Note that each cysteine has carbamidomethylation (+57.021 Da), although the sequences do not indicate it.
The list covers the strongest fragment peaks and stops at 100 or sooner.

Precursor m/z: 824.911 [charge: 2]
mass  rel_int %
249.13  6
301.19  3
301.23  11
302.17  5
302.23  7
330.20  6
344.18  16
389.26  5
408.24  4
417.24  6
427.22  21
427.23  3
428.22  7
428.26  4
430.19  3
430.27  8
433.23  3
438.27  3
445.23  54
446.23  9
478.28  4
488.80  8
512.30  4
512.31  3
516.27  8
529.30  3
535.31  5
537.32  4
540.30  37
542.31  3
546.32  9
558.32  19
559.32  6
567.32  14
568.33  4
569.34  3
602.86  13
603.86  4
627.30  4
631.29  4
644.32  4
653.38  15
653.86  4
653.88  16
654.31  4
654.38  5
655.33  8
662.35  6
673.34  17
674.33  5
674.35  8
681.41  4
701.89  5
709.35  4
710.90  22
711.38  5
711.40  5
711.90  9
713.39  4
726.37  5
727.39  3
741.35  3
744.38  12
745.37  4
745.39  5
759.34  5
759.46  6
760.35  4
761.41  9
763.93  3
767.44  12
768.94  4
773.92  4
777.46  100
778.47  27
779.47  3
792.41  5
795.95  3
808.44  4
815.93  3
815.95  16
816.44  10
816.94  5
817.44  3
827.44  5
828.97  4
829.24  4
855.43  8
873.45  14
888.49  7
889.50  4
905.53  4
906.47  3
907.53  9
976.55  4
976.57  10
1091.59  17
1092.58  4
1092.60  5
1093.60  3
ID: DIDTIDAQPLHEGPK [near certain, 99%]
Mods: none
Molecular formula: C71H113N19O26
Calculated monoisotopic mass: 1647.8104 Da
Source protein: Vacuolar basic amino acid transporter 4 (VBA4, Q04602)
Location: 81-95
Order not fixed by the main ion series: P9-L10, G13-K15
Peaks accounted for: y3 = 301.23, b3 = 344.18, a4 = 417.24, b4-H2O = 427.22, y4 = 430.27, b4 = 445.23, b4 iso1 = 446.23, y9²⁺ = 488.80, b5-H2O = 540.30, y10²⁺ = 546.32, b5 = 558.32, b5 iso1 = 559.32, y5 = 567.32, y5 iso1 = 568.33, y11²⁺ = 602.86, y12²⁺ = 653.38, b6-H2O = 655.33, y6-H2O = 662.35, b6 = 673.34, b6 iso1 = 674.33, y13²⁺ = 710.90, b7-H2O = 726.37, b7-H2O iso1 = 727.39, b7 = 744.38, b7 iso1 = 745.37, y7-H2O = 759.46, y14²⁺ = 767.44, y7 = 777.46, y7 iso1 = 778.47, parent-H2O²⁺ = 815.95, b8-NH3 = 855.43, y8-NH3 = 888.49, y8-NH3 iso1 = 889.50, y8 = 905.53, y9 = 976.57, y10 = 1091.59, y10 iso1 = 1092.58

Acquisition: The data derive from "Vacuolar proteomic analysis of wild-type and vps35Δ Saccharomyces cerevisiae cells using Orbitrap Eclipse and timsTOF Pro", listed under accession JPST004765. The sample was obtained from Saccharomyces cerevisiae. Recorded for this sample: strain: BY4741; material: isolated vacuoles; genotype: wild type; time: stationary phase. Enzyme: trypsin. Fragments were measured at unit resolution, so match them within 0.5 m/z.